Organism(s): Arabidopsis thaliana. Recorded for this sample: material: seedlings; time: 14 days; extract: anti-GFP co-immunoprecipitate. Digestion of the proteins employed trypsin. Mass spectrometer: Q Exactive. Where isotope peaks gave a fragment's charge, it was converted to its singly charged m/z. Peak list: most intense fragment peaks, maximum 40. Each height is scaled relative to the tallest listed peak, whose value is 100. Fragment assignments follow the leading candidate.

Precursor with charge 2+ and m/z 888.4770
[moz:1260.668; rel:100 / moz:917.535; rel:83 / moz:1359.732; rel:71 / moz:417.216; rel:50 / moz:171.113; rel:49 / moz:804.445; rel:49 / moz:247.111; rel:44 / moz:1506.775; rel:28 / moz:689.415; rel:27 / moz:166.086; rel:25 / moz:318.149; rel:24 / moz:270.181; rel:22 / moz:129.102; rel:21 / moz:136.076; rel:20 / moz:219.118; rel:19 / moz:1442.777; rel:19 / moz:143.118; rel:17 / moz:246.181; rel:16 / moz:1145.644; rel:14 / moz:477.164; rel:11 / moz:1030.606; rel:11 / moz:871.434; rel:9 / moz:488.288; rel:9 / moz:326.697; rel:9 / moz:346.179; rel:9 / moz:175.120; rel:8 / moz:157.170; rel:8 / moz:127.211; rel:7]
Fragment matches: y1-H2O (129.102); a2 (143.118); b2 (171.113); int VM[+15.9949]-CO (219.118); y2 (246.181); int VM[+15.9949] (247.111); b3 (270.181); int AVM[+15.9949] (318.149); int VM[+15.9949]V (346.179); b4 (417.216); int M[+15.9949]VDD (477.164); y7 (689.415); y8 (804.445); y9 (917.535); y10 (1030.606); y11 (1145.644); y12 (1260.668); y13 (1359.732); y14-CH4SO (1442.777); y14 (1506.775)
Suggested sequence: VAVM[+15.9949]VDDIIDTAGTIVK 99%
Formula: C77H134N18O27S | Mass error: +0.4 ppm | Share of listed intensity explained: 88% | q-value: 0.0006 | Measured neutral mass: 1774.939 Da | Residues the ladder does not order: V1-A2, T11-I15, V16-K17